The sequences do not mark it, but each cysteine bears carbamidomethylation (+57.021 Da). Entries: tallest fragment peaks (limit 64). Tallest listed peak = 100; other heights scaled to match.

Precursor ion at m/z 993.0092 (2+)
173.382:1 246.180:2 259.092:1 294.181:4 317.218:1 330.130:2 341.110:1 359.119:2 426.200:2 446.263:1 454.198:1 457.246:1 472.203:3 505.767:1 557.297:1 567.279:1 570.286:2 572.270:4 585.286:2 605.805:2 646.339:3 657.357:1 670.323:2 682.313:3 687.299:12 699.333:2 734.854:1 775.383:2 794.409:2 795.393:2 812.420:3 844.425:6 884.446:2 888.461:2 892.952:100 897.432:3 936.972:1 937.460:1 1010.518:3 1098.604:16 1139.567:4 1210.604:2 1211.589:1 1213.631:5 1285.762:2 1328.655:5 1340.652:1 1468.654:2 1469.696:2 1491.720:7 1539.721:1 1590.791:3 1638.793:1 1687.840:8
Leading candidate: LSPPVYDDPLLEAEEAVK
How sure: 99%
Close rivals: none
Mods: none; Chemical formula: C90H141N19O31; Calculated mass: 1984.0041 Da; Protein match: DUF2017 domain-containing protein (FEAC_26390, A0A0D8FR40); Position in protein: 45-62; Measured neutral mass: 1984.004 Da; Stretches of unproven order: L1-S2, P9-L10, A13-E14, V17-K18
Fragment ions: 246.180 (y2) | 259.092 (internal EE) | 294.181 (internal PPV) | 317.218 (y3) | 330.130 (internal EAE) | 446.263 (y4) | 457.246 (internal PPVY) | 557.297 (y5-H2O) | 572.270 (internal PPVYD) | 646.339 (y6) | 657.357 (b6) | 687.299 (internal PPVYDD) | 775.383 (y7) | 844.425 (y15++) | 888.461 (y8) | 892.952 (y16++) | 1098.604 (y10) | 1213.631 (y11) | 1328.655 (y12) | 1491.720 (y13) | 1590.791 (y14) | 1687.840 (y15)

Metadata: Taxon: Ferrimicrobium acidiphilum DSM 19497. Conditions of this sample: strain: DSM 19497; material: cells. Digested with trypsin. Setup: Orbitrap Fusion, HCD.